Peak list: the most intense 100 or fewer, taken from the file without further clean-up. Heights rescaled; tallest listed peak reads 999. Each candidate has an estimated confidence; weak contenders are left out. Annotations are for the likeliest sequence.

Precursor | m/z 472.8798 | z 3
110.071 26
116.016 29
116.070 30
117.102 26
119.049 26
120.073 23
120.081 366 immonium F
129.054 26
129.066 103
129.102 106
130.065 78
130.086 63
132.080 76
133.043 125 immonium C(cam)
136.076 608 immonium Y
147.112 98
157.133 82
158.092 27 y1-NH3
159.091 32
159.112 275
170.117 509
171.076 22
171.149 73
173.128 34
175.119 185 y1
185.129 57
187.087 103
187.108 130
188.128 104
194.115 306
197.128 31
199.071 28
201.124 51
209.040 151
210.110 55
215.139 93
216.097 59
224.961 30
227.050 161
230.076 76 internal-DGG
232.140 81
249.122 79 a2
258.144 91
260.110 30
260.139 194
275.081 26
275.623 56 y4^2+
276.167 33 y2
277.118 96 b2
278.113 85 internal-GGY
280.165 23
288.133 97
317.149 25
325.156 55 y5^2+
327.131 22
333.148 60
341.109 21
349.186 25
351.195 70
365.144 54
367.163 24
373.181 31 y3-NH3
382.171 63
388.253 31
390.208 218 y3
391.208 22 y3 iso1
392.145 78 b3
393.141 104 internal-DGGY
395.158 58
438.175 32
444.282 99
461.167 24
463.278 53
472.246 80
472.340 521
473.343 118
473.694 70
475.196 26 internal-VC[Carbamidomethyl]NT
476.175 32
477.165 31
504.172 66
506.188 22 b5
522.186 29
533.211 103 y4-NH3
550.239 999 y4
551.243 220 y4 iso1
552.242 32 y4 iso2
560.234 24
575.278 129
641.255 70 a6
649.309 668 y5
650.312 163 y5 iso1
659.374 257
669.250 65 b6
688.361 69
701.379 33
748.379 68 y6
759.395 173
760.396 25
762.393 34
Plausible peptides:
#1 FEDGGYVVC[Carbamidomethyl]NTR	0.99
PTMs: carbamidomethylation on C9
Elemental formula: C60H89N17O21S
Theoretical neutral mass: 1415.6140 Da
Intensity explained: 44%
Bond coverage: 9 of 11
Observed mass: 1415.618 Da
Order not fixed by the main ion series: F1-E2

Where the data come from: Sample species: Homo sapiens. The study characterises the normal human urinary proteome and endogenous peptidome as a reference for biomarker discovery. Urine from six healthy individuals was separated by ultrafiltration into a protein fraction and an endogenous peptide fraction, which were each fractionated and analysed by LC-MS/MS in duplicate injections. Sample conditions: material: urine; clinical group: healthy; extract: protein fraction (ultrafiltration retentate, digested); fraction: fraction 3-5; method: LC-MS/MS, Q Exactive. Dissociation method: HCD.